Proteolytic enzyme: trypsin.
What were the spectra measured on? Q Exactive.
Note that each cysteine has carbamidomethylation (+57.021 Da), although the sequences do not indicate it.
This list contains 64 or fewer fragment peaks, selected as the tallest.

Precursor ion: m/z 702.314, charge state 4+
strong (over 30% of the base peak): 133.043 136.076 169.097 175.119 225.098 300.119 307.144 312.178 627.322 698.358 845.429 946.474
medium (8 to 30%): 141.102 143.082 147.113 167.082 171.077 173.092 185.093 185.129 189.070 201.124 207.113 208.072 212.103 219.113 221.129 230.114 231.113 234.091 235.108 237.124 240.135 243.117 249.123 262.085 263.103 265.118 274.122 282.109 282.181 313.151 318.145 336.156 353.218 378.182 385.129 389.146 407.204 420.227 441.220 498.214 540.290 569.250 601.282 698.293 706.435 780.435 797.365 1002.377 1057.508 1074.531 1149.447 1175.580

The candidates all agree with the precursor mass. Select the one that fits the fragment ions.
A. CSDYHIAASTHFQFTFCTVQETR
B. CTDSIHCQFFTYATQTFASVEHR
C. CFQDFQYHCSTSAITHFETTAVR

B; CTDSIHCQFFTYATQTFASVEHR. b and y ions with a match: 2 for A, 13 for B and 1 for C.

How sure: 0.99
Fragment assignments:
y1	175.119
y2	312.178
y3	441.220
y4	540.290
y5	627.322
y6	698.358
y7	845.429
y8	946.474
y9	1074.531
y10	1175.580
b2	262.085
b8	1002.377
b9	1149.447
y9-NH3	1057.508
a1	133.043
a2	234.091
internal-AT	173.092
internal-SI	201.124
internal-YA-CO	207.113
internal-TQ-H2O	212.103
internal-FA	219.113
internal-FT-CO	221.129
internal-TQ	230.114
internal-FT-H2O	231.113
internal-YA	235.108
internal-TY-CO	237.124
internal-FT	249.123
internal-TY	265.118
internal-TYA-H2O	318.145
internal-TYA	336.156
internal-SIHC	498.214
Y immonium	136.076